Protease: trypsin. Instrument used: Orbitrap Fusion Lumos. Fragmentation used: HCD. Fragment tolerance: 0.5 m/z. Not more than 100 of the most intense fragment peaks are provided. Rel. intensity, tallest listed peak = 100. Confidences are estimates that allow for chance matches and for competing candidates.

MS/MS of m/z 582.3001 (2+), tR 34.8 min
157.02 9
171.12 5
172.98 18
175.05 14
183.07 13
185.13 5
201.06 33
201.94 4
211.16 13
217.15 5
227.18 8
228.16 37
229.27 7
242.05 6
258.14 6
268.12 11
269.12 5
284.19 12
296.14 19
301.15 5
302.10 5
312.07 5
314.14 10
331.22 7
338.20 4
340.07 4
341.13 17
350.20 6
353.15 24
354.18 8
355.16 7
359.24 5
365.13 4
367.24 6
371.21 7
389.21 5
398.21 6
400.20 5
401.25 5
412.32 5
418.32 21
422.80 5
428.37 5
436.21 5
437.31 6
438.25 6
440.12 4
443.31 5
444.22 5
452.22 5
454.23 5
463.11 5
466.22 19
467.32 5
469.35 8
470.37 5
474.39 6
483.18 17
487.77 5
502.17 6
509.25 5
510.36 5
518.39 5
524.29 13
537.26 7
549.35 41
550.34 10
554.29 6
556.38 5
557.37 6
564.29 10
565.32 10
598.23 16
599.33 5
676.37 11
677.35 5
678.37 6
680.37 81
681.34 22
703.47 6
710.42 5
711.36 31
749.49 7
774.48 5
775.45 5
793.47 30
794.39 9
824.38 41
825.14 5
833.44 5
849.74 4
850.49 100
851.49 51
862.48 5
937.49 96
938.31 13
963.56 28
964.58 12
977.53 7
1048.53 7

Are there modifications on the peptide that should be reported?
None to report.

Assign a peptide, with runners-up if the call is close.
EAIGLMMSGVR
ID confidence: high

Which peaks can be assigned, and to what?
- 175.05: y(1)
- 183.07: b(2)-H2O
- 201.06: b(2)
- 296.14: b(3)-H2O
- 314.14: b(3)
- 331.22: y(3)
- 353.15: b(4)-H2O
- 354.18: b(4)-H2O 13C
- 371.21: b(4)
- 418.32: y(4)
- 466.22: b(5)-H2O
- 467.32: b(5)-H2O 13C
- 549.35: y(5)
- 550.34: y(5) 13C
- 680.37: y(6)
- 681.34: y(6) 13C
- 793.47: y(7)
- 794.39: y(7) 13C
- 850.49: y(8)
- 851.49: y(8) 13C
- 862.48: a(9)
- 963.56: y(9)
- 964.58: y(9) 13C

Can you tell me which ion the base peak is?
m/z 850.49: y(8), the last 8 residues (GLMMSGVR), charge 1+.

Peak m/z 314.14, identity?
The peak at m/z 314.14 belongs to b(3), i.e. the first 3 residues (EAI), charge 1+.

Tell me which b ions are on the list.
b2, b3 and b4.